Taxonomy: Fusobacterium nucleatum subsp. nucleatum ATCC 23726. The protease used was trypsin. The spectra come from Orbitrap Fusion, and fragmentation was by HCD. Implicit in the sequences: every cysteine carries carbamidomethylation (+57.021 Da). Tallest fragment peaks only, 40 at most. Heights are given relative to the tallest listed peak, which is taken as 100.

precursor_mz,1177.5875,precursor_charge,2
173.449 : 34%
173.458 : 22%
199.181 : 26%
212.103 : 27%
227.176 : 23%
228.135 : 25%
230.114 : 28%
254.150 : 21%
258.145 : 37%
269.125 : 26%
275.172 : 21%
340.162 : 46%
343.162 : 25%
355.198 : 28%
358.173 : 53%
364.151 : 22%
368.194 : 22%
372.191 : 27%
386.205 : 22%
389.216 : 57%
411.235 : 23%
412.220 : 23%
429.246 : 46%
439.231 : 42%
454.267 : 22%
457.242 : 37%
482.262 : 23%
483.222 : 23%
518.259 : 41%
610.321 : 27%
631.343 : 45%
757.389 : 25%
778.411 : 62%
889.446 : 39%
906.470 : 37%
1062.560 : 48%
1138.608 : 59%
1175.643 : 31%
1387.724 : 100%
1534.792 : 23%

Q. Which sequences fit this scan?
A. {"AGATGVFTDFPDLGVQFLENQK": "98%"}

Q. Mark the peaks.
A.
y2 +QK	275.172
y3 +N	389.216
y4 +E	518.259
y5 +L	631.343
y6 +F	778.411
y7 +Q	906.470
y9 +GV	1062.560
y10 +L	1175.643
y12 +PD	1387.724
y13 +F	1534.792
b5	358.173
b6 +V	457.242
y2-17	258.145
y3-17	372.191
y7-17	889.446
b5-18	340.162
b6-18	439.231
a6	429.246
int GAT-18	212.103
int VQ	228.135
int GAT	230.114
int FTD	364.151
int PDLGV	482.262
int PDLGVQ	610.321

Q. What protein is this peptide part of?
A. glycerophosphodiester phosphodiesterase (glpQ, D5REY0), residues 333 to 354.